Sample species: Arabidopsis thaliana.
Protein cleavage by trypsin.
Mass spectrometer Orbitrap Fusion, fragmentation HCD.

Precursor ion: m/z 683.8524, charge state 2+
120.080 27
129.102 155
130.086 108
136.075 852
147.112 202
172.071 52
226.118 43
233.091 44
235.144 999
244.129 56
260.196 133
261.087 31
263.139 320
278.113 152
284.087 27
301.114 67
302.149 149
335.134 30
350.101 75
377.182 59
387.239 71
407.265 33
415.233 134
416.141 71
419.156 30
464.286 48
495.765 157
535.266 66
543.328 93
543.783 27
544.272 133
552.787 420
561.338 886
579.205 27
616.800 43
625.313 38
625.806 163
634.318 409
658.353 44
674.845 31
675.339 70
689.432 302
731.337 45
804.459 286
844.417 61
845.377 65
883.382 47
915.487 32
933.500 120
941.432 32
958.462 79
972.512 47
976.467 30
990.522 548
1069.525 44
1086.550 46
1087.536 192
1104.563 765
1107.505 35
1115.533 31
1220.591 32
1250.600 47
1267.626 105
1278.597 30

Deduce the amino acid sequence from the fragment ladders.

The 2+ precursor at m/z 683.8524 corresponds to a neutral mass of 1365.690 Da.

y fragments, read from the C-terminus, starting with one water and one proton (19.018):
y1 147.112: +128.094 = K
y2 260.196: +113.084 = L/I
y3 407.265: +147.069 = F
y4 464.286: +57.021 = G
y5 561.338: +97.052 = P
y6 689.432: +128.094 = K
y7 804.459: +115.027 = D
y8 933.500: +129.041 = E
y9 990.522: +57.022 = G
y10 1104.563: +114.041 = N
y11 1267.626: +163.063 = Y
From the last y ion up to MH+: 99.07 = V

b series, reading in from the N-terminus, initial value a proton (1.007):
b2 263.139: +262.132 = a gap (could be V + Y, in either order)
b3 377.182: +114.043 = N
b 1107.505: +730.323 = a gap of unknown composition
b 1220.591: +113.086 = L/I
Remaining mass between the last b ion and MH+ - H2O: 128.10 = K

Match: VYNGEDKPGFLK, calculated mass 1365.693 Da. Caveat: nothing in these steps tells L from I.

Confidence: very high
Fragment assignments:
y1 147.11
y2 260.20
y3 407.27
y4 464.29
y5 561.34
y6 689.43
y7 804.46
y8 933.50
y9 990.52
y9(2+) 495.77
y10 1104.56
y10(2+) 552.79
y11 1267.63
y11(2+) 634.32
b2 263.14
b3 377.18
b10 1107.51
b11 1220.59
y1-18 129.10
y1-17 130.09
y8-18 915.49
y9-18 972.51
y10-18 1086.55
y10-17 1087.54
y10-18(2+) 543.78
y10-17(2+) 544.27
y11-17 1250.60
y11-18(2+) 625.31
y11-17(2+) 625.81
a2 235.14
precursor-18(2+) 674.85
precursor-17(2+) 675.34
int(NG) 172.07
int(DK) 244.13
int(YN) 278.11
int(NGE) 301.11
int(PGF) 302.15
int(YNG) 335.13
int(PGFL) 415.23
int(NGED) 416.14
immonium F 120.08
immonium Y 136.08